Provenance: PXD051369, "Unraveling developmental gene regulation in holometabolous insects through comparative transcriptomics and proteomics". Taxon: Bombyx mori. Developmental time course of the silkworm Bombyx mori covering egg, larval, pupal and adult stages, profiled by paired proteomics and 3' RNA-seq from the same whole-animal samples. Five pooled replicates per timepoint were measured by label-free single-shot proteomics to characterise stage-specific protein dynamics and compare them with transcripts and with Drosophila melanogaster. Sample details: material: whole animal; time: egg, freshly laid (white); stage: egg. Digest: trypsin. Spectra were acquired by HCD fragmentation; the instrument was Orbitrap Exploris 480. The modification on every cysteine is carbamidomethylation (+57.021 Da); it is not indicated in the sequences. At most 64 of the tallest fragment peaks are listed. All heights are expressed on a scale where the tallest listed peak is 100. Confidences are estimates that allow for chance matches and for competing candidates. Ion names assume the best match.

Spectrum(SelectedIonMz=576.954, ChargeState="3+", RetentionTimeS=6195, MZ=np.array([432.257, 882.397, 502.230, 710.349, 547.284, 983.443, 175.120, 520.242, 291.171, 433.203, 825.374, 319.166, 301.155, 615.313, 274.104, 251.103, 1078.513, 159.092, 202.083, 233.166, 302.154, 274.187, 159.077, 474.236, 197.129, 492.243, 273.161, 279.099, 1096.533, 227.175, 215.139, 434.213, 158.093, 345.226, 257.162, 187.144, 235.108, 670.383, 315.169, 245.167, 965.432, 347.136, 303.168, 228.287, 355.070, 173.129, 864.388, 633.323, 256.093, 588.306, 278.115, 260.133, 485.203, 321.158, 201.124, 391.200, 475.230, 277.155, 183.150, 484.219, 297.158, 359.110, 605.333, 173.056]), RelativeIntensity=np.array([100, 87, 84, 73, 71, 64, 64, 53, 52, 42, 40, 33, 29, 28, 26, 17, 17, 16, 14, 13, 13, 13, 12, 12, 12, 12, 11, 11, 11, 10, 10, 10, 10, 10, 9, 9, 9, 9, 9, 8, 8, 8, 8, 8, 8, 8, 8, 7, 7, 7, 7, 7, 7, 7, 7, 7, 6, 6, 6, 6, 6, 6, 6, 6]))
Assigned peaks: 175.120: y1, 274.187: y2, 345.226: y3, 432.257: y4, 547.284: y5, 710.349: y6, 825.374: y7, 882.397: y8, 983.443: y9, 1096.533: y10, 319.166: b2, 520.242: b4, 633.323: b5, 158.093: y1-NH3, 257.162: y2-NH3, 864.388: y8-H2O, 965.432: y9-H2O, 1078.513: y10-H2O, 301.155: b2-H2O, 502.230: b4-H2O, 615.313: b5-H2O, 291.171: a2, 492.243: a4, 605.333: a5, 159.077: TG internal, 173.056: GD internal, 173.129: SI-CO internal, 187.144: LT-CO internal, 197.129: LT-H2O internal, 201.124: SI internal, 202.083: NS internal, 215.139: LT internal, 227.175: IL internal, 251.103: DY-CO internal, 256.093: TGD-H2O internal, 274.104: TGD internal, 278.115: YN internal, 279.099: DY internal, 297.158: NSI-H2O internal, 315.169: NSI internal
Likeliest peptide: [Acetyl]-LYNSILTGDYDSAVR - highly likely, 90%
Molecular formula: C76H117N19O27
Calculated mass: 1727.8366 Da
Bonds covered: 12 of 14
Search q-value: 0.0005